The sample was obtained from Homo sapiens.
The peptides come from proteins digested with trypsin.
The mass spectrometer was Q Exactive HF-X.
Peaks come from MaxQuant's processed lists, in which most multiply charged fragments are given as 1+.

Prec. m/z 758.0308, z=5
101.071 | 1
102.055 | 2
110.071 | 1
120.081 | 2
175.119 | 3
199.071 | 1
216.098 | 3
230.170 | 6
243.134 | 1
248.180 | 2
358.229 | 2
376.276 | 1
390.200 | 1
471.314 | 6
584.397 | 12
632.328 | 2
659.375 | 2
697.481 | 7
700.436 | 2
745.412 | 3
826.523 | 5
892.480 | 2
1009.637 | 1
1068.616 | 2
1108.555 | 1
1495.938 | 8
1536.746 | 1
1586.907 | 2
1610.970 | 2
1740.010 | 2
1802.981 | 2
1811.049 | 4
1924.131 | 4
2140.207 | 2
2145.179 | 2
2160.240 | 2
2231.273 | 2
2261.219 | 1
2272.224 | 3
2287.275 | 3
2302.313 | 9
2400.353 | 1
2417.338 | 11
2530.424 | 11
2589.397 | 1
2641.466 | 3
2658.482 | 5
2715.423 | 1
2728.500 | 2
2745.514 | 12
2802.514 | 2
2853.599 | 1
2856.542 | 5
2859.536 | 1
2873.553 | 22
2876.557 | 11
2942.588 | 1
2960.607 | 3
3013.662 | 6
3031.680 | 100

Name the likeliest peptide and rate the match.
- [TMT6plex]-QLLLESQSQLDAAK[TMT6plex]SEAQK[TMT6plex]QSDELALVR 99%

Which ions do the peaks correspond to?
2873.553	y22
2745.514	y21
584.397	b3
2530.424	y19
2417.338	y18
2302.313	y17
697.481	b4
230.170	whole tag
471.314	b2
826.523	b5
2658.482	y20
2856.542	y22-NH3
2641.466	y20-NH3
175.119	y1
216.098	int(SQ)
2960.607	y23
1586.907	y12
1802.981	y14
2231.273	y16
102.055	imm E
358.229	b1
2160.240	y15
2728.500	y21-NH3
700.436	y6
243.134	int(LE)
101.071	imm Q
2942.588	y23-H2O

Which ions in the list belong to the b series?
b1, b2, b3, b4 and b5.

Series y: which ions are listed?
y1, y6, y12, y14, y15, y16, y17, y18, y19, y20, y21, y22 and y23.

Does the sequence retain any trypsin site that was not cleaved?
Yes, 2: after K14 and K19.